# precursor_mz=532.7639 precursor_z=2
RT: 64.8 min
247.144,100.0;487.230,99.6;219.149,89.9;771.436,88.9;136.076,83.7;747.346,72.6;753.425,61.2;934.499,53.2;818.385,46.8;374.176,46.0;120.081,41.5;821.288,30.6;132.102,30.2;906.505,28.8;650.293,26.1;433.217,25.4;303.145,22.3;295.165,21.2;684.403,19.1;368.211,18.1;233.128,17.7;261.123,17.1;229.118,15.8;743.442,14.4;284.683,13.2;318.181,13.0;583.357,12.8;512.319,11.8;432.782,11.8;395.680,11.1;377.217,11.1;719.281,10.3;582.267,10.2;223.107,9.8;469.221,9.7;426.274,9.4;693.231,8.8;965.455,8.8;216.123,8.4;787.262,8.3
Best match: VFAPYPSHF
ID confidence: 99%
Mods: none
Elemental formula: C54H69N11O12
Share of listed intensity explained: 57%
Backbone bonds with an ion: 6 of 8
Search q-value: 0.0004
Protein match: Membrane-spanning 4-domains subfamily A member 7 (MS4A7, Q9GZW8)
Protein positions: 67-75
Species: Homo sapiens
Observed mass: 1063.513 Da
Marked peaks:
- y2, 303.15
- y4, 487.23
- y5, 650.29
- y6, 747.35
- y6++, 374.18
- y7, 818.39
- y8, 965.46
- b2, 247.14
- b3, 318.18
- y4-H2O, 469.22
- a2, 219.15
- internal PY-CO, 233.13
- internal PY, 261.12
- internal PYPSH, 582.27
- immonium F, 120.08
- immonium Y, 136.08
Further peaks fit a co-eluting peptide: RLLEATSYL, charge 2, m/z 533.30; its peaks: y1 132.10, y2 295.17, b4 512.32, b5 583.36, b6 684.40, b7 771.44, b8 934.50

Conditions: Taxonomy: Homo sapiens. HLA-I immunoprecipitation from isolated hepatocytes; peptides eluted with 0.15% TFA, 10 kDa filtered, C18/HLB desalted; nanoLC (50 cm C18, 2 h gradient) on Orbitrap Fusion Lumos, positive mode, DDA with HCD fragmentation. Experimental condition: extract: HLA-I bound peptides (immunoprecipitation). The peptides went into the measurement without being digested by a protease. Mass spectrometer Orbitrap Fusion Lumos, fragmentation HCD.